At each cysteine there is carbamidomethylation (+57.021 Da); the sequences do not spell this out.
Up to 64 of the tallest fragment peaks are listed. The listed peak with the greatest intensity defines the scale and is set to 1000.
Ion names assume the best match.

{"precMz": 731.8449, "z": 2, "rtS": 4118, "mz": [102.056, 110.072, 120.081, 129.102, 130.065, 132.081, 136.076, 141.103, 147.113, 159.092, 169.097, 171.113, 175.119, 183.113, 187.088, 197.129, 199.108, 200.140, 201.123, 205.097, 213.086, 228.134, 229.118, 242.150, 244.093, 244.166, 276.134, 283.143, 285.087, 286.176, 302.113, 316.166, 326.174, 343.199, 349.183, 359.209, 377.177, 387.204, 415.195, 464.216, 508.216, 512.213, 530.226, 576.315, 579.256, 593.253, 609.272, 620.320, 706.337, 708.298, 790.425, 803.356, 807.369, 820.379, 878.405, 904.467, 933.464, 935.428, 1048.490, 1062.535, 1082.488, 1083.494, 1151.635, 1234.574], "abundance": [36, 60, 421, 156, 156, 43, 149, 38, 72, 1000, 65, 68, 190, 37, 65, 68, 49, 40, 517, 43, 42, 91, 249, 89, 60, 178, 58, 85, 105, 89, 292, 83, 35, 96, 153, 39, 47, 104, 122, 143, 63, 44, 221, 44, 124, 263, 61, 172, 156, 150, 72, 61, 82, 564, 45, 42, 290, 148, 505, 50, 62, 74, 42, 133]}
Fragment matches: 175.119 (y1 +R); 349.183 (y3 +SS); 593.253 (y5 +ED); 706.337 (y6 +I); 820.379 (y7 +N); 933.464 (y8 +I); 1048.490 (y9 +D); 1234.574 (y10 +W); 229.118 (b2 +DL); 415.195 (b3 +W); 530.226 (b4 +D); 803.356 (y7-NH3); 609.272 (y10-NH3(2+)); 512.213 (b4-H2O); 201.123 (a2); 387.204 (a3); 200.140 (int. IN-CO); 228.134 (int. IN); 302.113 (int. WD); 102.056 (imm E); 159.092 (imm W)
Top candidate: DLWDINIEDSSR, probability 99%
Chemical formula: C62H95N17O24; Mass error: +1.1 ppm; Explained intensity: 57%; Stretches of unproven order: D1-L2, E8-D9

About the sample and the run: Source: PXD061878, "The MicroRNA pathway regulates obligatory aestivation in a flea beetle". The analysed material came from Psylliodes chrysocephalus. Conditions of this sample: material: whole body, adult females (pool of 4). Enzyme used for proteolysis: trypsin. Instrument used: Q Exactive. Fragmentation used: HCD.